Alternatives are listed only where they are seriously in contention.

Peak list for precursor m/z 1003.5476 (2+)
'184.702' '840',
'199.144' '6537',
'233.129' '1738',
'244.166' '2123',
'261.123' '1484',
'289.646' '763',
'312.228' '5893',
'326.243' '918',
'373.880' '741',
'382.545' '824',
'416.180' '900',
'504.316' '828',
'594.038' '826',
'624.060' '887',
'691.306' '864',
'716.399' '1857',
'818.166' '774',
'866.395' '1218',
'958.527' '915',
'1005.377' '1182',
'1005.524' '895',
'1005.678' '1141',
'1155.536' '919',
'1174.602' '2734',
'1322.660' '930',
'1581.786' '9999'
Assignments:
199.14,b2+
233.13,int(PY-CO)
244.17,y2+
261.12,int(PY)
312.23,b3+
326.24,int(VIL)
504.32,y4+
716.40,y6+
958.53,y8+
1174.60,y10+
1581.79,y13+
Proposed peptides:
* VVILPYFTDIEPDLFPK: 99%
Calculated mass: 2005.0812 Da
Intensity explained: 72%
From protein: Protein disulfide-isomerase EUG1 (EUG1, P32474)
Position in protein: 234-250
Order taken from the database: P5-F7, T8-D9, I10-E11, P12-D13, L14-F15, P16-K17

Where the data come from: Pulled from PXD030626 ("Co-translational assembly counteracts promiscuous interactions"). Derived from Saccharomyces cerevisiae. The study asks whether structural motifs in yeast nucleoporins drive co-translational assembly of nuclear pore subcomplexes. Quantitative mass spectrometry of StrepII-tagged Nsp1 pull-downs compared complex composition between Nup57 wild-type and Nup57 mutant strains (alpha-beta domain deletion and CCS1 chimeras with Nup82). Conditions of this sample: material: affinity pull-down eluate. Proteins were digested with trypsin. These spectra were measured on Orbitrap Fusion Lumos. The software merged each recognised isotope cluster into one peak at charge 1.